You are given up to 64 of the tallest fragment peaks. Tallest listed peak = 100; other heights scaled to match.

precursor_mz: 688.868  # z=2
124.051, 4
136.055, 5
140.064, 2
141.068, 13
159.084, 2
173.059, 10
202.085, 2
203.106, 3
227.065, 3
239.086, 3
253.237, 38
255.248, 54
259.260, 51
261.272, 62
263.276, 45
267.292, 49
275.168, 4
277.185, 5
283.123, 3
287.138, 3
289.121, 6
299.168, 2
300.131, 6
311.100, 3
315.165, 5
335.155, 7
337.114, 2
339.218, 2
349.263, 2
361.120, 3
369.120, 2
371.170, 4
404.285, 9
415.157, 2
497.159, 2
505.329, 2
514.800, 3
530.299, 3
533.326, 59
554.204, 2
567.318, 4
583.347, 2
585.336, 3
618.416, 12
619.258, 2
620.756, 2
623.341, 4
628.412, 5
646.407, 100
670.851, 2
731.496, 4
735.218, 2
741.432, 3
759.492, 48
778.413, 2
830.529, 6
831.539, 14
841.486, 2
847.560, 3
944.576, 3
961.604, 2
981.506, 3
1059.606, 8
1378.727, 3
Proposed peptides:
1) [+304.2071]-VEIIANDQGN (prob. 0.99)
PTMs: a TMTpro tag on the N-terminus
Monoisotopic mass: 1375.7268 Da
Matched intensity: 37%
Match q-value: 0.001
Measured neutral mass: 1375.721 Da
Termini: one end was not made by the enzyme
Interpreted peaks: y2-NH3 = 173.059 | y3-H2O = 300.131 | b1 = 404.285 | y4-H2O = 415.157 | a2 = 505.329 | b2 = 533.326 | a3 = 618.416 | b3 = 646.407 | a4 = 731.496 | b4 = 759.492 | b5 = 830.529 | b6 = 944.576 | b7 = 1059.606

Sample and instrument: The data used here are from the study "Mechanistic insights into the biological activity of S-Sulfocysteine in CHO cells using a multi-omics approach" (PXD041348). The biological material was derived from Cricetulus griseus. Sample details: run type: fraction series; strain: CHO-K1 GS; material: cells; extract: tryptic peptides, high pH reversed-phase fraction; fraction: fraction 1. Proteins were cut into peptides with trypsin. Spectrometer: timsTOF Pro.